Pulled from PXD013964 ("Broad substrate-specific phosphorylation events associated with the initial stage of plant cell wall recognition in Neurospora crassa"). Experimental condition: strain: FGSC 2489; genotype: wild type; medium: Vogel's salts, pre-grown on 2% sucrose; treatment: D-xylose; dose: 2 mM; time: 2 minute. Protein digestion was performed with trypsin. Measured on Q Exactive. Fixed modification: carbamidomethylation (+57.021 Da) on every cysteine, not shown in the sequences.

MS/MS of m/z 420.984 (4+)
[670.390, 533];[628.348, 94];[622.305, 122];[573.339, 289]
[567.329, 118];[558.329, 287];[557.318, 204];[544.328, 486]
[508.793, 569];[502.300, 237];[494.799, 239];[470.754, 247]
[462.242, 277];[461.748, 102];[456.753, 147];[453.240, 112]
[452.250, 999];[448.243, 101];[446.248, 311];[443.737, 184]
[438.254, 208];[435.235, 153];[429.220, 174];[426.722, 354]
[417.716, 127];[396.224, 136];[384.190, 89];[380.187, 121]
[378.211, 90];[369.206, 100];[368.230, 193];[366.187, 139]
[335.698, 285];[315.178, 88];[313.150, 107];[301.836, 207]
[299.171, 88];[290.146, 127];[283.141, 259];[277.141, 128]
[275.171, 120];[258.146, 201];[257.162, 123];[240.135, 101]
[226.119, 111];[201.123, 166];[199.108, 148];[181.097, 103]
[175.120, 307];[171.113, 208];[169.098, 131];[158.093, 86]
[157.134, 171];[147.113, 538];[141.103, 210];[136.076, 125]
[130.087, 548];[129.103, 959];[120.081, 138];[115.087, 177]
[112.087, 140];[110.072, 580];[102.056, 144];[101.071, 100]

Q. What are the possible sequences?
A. RSAGGKPTNAAPAGGIQK (confident)

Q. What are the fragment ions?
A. {"y1": 147.113, "y2": 275.171, "y5": 502.300, "y6": 573.339, "y7": 670.390, "y7^2": 335.698, "b3": 315.178, "b3^2": 158.093, "b5": 429.220, "b6": 557.318, "b8^2": 378.211, "b9^2": 435.235, "b10^2": 470.754, "y1-H2O": 129.103, "y1-NH3": 130.087, "y2-H2O": 257.162, "y2-NH3": 258.146, "b8-H2O^2": 369.206, "b9-NH3^2": 426.722, "b10-H2O^2": 461.748, "b10-NH3^2": 462.242, "internal PAG": 226.119, "internal AAP": 240.135, "internal PAGG": 283.141, "internal GIQ": 299.171, "internal PTN": 313.150, "internal PTNA": 384.190, "internal PAGGI": 396.224, "immonium Q": 101.071, "immonium R-NH3": 112.087}

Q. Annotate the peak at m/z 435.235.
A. The peak at m/z 435.235 comes from b9^2, that is, the first 9 residues (RSAGGKPTN), charge 2+.

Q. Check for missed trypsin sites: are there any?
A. Yes, 1; the enzyme did not cut after R1.

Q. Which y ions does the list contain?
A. y1, y2, y5, y6 and y7.